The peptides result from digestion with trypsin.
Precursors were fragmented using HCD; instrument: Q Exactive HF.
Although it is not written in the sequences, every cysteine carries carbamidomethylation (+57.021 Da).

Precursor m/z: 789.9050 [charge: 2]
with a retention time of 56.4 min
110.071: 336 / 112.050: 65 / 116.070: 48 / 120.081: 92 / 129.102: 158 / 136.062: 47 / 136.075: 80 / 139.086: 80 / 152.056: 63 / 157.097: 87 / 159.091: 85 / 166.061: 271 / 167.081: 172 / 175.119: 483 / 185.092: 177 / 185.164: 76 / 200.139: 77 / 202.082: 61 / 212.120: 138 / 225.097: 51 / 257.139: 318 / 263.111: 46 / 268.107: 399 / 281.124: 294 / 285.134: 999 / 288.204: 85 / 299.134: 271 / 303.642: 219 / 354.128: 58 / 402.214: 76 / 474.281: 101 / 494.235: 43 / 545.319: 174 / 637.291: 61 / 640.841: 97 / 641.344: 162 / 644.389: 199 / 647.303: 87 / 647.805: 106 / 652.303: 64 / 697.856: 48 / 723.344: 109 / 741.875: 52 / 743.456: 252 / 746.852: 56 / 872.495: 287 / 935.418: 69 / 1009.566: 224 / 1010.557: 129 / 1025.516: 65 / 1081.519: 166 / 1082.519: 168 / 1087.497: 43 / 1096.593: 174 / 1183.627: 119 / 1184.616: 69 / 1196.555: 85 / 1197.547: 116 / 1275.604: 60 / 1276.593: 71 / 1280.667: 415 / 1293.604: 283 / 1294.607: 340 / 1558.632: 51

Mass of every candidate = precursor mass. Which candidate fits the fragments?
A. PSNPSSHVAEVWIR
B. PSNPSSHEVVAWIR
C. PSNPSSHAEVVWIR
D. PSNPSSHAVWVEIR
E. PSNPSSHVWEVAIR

Answer: B, PSNPSSHEVVAWIR.

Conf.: secure, 99%
Annotated peaks:
imm(H): 110.071
a2: 157.097
imm(W): 159.091
b2-H2O: 167.081
y1: 175.119
b2: 185.092
internal SN: 202.082
internal SH: 225.097
b3-H2O: 281.124
y2: 288.204
b3: 299.134
y3: 474.281
y4: 545.319
b12-H2O²⁺: 637.291
y11²⁺: 640.841
y5: 644.389
y12²⁺: 697.856
y6: 743.456
y7: 872.495
b9: 935.418
y8: 1009.566
y9: 1096.593
y10: 1183.627
y11: 1280.667